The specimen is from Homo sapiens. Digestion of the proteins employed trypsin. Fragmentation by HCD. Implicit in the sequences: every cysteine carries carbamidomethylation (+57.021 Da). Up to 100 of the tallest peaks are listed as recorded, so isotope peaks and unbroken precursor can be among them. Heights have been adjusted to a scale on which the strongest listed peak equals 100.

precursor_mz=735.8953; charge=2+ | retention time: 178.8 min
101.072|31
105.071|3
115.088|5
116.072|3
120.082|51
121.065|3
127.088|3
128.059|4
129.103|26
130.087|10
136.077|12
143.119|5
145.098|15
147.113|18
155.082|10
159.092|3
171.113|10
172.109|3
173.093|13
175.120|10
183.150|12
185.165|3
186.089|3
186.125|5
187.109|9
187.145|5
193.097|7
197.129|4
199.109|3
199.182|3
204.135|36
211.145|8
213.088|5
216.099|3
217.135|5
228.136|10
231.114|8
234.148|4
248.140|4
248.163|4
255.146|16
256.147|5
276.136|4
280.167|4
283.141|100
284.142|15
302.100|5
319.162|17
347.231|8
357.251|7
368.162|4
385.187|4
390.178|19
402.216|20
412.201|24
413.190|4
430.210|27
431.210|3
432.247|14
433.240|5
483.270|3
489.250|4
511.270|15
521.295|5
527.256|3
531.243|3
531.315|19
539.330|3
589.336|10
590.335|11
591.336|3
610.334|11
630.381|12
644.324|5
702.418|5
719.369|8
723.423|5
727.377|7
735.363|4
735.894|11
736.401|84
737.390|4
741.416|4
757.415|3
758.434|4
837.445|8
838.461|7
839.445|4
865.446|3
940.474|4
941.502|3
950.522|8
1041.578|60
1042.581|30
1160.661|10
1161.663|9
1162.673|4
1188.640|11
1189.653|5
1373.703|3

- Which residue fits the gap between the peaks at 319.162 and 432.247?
  Observed difference: 113.085. Matching residue: leucine or isoleucine (L/I). Residue mass: 113.084.

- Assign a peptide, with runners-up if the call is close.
  PGQFPWQVVLN(deam)GK, probability 0.99

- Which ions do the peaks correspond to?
  101.07: imm(Q), 120.08: imm(F), 127.09: a2, 129.10: y1-18, 130.09: y1-17, 147.11: y1, 155.08: b2, 159.09: imm(W), 186.09: GQ internal, 186.13: y2-18, 187.11: y2-17, 204.14: y2, 228.14: QV internal, 248.14: QF-28 internal, 255.15: a3, 256.15: PW-28 internal, 276.14: QF internal, 283.14: b3, 284.14: PW internal, 319.16: y3, 402.22: a4, 412.20: b4-18, 413.19: b4-17, 430.21: b4, 431.21: FPW internal, 432.25: y4, 511.27: PWQV internal, 521.30: y9^2+, 527.26: b5, 531.32: y5, 610.33: PWQVV internal, 630.38: y6, 723.42: PWQVVL internal, 727.38: precursor-17^2+, 735.89: precursor^2+, 741.42: y7-17, 758.43: y7, 940.47: b8, 1041.58: y9, 1042.58: y9 isotope, 1188.64: y10, 1189.65: y10 isotope

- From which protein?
  Coagulation factor IX (F9, P00740), residues 235 to 247.

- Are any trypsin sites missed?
  No site was missed.